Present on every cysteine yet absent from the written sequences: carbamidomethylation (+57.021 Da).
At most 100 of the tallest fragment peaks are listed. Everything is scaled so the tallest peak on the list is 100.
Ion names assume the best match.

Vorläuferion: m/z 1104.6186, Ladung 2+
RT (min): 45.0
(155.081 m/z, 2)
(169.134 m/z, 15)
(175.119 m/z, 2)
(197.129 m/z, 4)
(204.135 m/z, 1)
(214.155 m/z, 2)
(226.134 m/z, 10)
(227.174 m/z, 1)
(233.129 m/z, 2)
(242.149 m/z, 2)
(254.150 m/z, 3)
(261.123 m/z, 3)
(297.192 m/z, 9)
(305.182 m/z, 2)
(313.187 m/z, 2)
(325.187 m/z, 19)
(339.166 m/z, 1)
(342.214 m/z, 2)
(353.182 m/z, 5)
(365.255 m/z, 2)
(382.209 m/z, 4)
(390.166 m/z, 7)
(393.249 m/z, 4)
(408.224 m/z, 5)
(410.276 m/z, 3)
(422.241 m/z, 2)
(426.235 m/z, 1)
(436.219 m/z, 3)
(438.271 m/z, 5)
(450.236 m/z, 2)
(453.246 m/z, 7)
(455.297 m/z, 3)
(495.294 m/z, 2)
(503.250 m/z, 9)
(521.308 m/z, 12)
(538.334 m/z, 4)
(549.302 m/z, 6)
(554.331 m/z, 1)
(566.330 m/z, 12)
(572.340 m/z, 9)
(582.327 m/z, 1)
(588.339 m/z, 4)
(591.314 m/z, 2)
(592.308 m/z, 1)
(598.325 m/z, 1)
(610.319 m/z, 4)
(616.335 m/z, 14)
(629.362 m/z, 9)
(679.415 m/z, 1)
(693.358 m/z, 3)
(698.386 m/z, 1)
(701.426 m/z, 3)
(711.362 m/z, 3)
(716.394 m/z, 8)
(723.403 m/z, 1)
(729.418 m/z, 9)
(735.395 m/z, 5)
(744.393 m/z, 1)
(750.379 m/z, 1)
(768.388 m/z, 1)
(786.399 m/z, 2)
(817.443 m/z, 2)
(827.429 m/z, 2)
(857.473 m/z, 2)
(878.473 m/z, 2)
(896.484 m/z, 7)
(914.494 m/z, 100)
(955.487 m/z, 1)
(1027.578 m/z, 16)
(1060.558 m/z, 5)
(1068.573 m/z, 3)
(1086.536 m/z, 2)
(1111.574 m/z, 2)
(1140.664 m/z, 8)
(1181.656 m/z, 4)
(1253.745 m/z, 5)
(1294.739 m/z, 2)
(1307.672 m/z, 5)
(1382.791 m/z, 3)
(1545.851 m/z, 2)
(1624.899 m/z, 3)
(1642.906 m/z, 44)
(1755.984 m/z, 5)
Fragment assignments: 155.081 [internal-GP]; 169.134 [internal-PV-CO]; 197.129 [internal-PV]; 204.135 [y2]; 214.155 [internal-QL-CO]; 227.174 [internal-LL]; 233.129 [internal-PY-CO]; 242.149 [internal-QL]; 254.150 [internal-GPV]; 261.123 [internal-PY]; 297.192 [a4]; 305.182 [y3]; 325.187 [b4]; 382.209 [internal-GPVQ]; 390.166 [internal-PYE]; 426.235 [internal-PGLTG]; 436.219 [b5-NH3]; 438.271 [internal-PVQL]; 453.246 [b5]; 503.250 [internal-LPYE]; 538.334 [a6]; 549.302 [b6-NH3]; 554.331 [y6-H2O]; 566.330 [b6]; 572.340 [y6]; 616.335 [internal-PYELL]; 629.362 [y7]; 698.386 [y8-H2O]; 716.394 [y8]; 729.418 [internal-PYELLI]; 817.443 [y9]; 896.484 [y10-H2O]; 914.494 [y10]; 955.487 [b9]; 1027.578 [y11]; 1068.573 [b10]; 1140.664 [y12]; 1181.656 [b11]; 1253.745 [y13]; 1294.739 [b12]; 1382.791 [y14]; 1545.851 [y15]; 1624.899 [y16-H2O]; 1642.906 [y16]; 1755.984 [y17]
Ranking:
* AGPVQLPYELLIPTSGPGLTGK | confident, 99%
Modifications: none
Monoisotopic mass: 2207.2202 Da
Precursor error: +1.1 ppm
Intensity explained: 78%
Bonds covered: 15 of 21
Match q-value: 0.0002
Neutral mass: 2207.223 Da

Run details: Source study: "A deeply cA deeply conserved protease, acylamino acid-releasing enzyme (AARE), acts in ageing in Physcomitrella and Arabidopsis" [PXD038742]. The study examines the role of acylamino acid-releasing enzymes (AARE), proteases acting on oxidized proteins, in plant ageing in the moss Physcomitrella and in Arabidopsis. Proteomics here covers immunoprecipitations of Citrine-tagged PpAARE isoforms from Physcomitrella protonema to identify the tagged protein and its interaction partners, including other AARE isoforms. Experimental condition: organism: Physcomitrella patens. Protein digestion was performed with trypsin. Recorded on Q Exactive.